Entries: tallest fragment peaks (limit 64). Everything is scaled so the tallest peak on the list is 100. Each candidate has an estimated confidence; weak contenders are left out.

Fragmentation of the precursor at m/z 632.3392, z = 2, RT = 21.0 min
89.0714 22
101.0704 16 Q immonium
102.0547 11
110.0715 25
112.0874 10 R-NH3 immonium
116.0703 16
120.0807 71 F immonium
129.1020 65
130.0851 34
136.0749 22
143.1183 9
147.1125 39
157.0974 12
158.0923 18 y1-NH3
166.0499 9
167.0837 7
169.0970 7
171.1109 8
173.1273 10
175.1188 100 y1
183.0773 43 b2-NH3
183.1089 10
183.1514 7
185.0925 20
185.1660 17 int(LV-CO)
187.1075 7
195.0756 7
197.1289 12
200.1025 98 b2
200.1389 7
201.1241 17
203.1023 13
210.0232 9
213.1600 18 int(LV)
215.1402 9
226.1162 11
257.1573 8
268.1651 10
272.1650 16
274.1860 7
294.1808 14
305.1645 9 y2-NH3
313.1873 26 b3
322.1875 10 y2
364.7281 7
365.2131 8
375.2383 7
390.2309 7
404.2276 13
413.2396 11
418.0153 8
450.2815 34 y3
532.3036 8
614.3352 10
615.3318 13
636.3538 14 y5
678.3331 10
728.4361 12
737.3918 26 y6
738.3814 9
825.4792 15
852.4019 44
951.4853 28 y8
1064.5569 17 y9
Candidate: AQLVDTADKFR
How sure: near certain, 99%
Could also be: none in contention
Modifications: none | Elemental formula: C55H90N16O18 | Calculated mass: 1262.6619 Da | Bonds covered: 7 of 10 | Protein match: Spectrin beta chain, erythrocytic (Sptb, P15508) | Organism: Mus musculus | Neutral mass: 1262.664 Da | Order not shown by the fragments: A1-Q2, V4-D5, A7-D8

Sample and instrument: The sample was prepared from Mus musculus. Conditions of this sample: strain: C57BL/6J; material: retina; extract: global proteome (no glycan enrichment). Protein cleavage by trypsin. Spectra from LTQ Orbitrap Velos, fragmentation method HCD.